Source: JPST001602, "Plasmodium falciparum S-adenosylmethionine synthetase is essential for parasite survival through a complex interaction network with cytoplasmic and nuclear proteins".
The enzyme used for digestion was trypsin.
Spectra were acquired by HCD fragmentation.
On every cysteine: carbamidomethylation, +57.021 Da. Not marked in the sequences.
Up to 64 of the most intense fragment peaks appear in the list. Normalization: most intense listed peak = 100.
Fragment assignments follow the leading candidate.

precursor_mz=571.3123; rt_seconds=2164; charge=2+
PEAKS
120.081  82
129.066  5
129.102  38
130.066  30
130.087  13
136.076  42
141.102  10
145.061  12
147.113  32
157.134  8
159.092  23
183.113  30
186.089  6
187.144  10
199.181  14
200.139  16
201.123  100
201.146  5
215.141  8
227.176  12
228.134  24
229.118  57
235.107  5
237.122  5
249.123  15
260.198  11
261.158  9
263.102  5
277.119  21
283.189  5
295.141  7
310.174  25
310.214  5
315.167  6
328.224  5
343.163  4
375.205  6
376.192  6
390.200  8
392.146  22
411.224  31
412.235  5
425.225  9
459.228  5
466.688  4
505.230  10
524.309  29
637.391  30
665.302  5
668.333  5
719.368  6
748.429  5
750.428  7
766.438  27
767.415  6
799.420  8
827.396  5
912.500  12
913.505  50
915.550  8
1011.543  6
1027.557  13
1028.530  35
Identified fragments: imm. F 120.08; y1-H2O 129.10; y1-NH3 130.09; imm. Y 136.08; y1 147.11; int. LT-CO 187.14; int. IL-CO 199.18; a2 201.12; int. LT 215.14; int. IL 227.18; b2 229.12; int. DF-CO 235.11; int. FE-CO 249.12; int. DF 263.10; int. FE 277.12; y2 310.17; int. ILT-H2O 310.21; int. ILT 328.22; y6-NH3^2 375.21; b3 376.19; int. FEI 390.20; int. DFE 392.15; y3 411.22; b4 505.23; y4 524.31; y5 637.39; y6-H2O 748.43; y6 766.44; y7 913.51; y8 1028.53
Likeliest peptide: LDFEILTYK, probability 0.99
Formula: C55H84N10O16
Intensity explained: 70%
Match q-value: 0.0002
Measured neutral mass: 1140.610 Da